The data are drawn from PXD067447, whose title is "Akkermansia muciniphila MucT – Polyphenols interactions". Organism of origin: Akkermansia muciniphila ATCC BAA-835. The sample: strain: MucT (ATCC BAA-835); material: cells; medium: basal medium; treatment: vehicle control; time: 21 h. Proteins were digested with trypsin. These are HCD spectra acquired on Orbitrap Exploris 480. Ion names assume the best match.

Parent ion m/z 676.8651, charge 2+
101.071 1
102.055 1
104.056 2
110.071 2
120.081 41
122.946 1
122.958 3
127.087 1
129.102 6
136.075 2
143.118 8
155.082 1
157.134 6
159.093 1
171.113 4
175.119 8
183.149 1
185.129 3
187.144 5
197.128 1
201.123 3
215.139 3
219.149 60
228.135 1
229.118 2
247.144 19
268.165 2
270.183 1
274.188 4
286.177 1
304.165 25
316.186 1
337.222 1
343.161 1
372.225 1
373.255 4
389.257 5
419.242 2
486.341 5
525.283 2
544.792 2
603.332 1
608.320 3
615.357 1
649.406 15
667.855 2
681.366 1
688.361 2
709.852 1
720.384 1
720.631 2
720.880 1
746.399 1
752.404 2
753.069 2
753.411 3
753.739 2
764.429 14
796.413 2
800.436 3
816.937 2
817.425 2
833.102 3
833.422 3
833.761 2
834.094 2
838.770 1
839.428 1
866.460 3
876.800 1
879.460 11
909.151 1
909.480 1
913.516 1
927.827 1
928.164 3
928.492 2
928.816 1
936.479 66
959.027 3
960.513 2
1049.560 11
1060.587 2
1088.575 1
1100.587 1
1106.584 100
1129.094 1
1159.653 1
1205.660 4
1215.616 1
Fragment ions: 175.12 y(1); 274.19 y(2); 373.26 y(3); 486.34 y(4); 649.41 y(5); 764.43 y(6); 879.46 y(7); 936.48 y(8); 1049.56 y(9); 525.28 y(9)²⁺; 1106.58 y(10); 1205.66 y(11); 603.33 y(11)²⁺; 247.14 b(2); 304.17 b(3); 1088.58 y(10)-H2O; 544.79 y(10)-H2O²⁺; 219.15 a(2); 667.86 parent-H2O²⁺; 143.12 int(GL-CO); 171.11 int(GL); 228.14 int(GLG); 270.18 int(VGL); 343.16 int(GLGD); 120.08 imm. F; 136.08 imm. Y
ID: FVGLGDDYLVVR 99%
PTMs: none | Formula: C63H97N15O18 | Theoretical neutral mass: 1351.7136 Da | Intensity explained: 76% | Bonds covered: 11 of 11 | Protein match: PA14 domain-containing protein (Amuc_1246, B2URI6) | Measured neutral mass: 1351.716 Da